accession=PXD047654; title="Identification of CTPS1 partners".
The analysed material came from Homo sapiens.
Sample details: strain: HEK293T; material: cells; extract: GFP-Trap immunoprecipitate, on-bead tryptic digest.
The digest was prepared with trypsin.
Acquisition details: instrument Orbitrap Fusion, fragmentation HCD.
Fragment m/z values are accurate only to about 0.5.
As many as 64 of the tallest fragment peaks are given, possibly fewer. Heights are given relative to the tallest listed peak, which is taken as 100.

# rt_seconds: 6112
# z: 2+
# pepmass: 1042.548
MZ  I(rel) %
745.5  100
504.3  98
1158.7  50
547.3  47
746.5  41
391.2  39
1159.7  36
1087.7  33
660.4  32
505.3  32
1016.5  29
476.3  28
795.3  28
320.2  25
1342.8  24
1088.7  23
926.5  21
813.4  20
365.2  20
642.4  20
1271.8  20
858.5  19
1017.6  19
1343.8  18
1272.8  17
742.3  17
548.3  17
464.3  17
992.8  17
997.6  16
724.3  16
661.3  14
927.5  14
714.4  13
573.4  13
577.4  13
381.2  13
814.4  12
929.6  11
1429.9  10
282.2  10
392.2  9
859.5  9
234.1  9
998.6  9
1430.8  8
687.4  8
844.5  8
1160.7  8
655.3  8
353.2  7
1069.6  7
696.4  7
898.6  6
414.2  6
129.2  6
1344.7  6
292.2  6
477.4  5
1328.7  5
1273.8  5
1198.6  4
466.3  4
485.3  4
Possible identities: {"RYAIC[Trioxidation]SALAASALPALVMSK": "strong"}
Chemical formula: C90H154N24O28S2 | Bonds covered: 16 of 19 | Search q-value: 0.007 | Precursor neutral mass: 2083.081 Da | Residues whose order the peaks leave open: R1-Y2, P14-A15, S19-K20
Interpreted peaks: 745.5: y7, 504.3: b4, 1158.7: y12, 746.5: y7+i, 391.2: b3, 1159.7: y12+i, 1087.7: y11, 505.3: b4+i, 1016.5: y10, 476.3: a4, 795.3: b7-18, 320.2: b2, 1342.8: y14, 1088.7: y11+i, 926.5: b8, 813.4: b7, 365.2: y3, 1271.8: y13, 858.5: y8, 1017.6: y10+i, 1343.8: y14+i, 1272.8: y13+i, 742.3: b6, 464.3: y4, 997.6: b9, 724.3: b6-18, 927.5: b8+i, 714.4: a6, 577.4: y5, 814.4: b7+i, 929.6: y9, 1429.9: y15, 392.2: b3+i, 859.5: y8+i, 234.1: y2, 1430.8: y15+i, 655.3: b5, 1069.6: y11-18, 898.6: a8, 292.2: a2, 1198.6: a12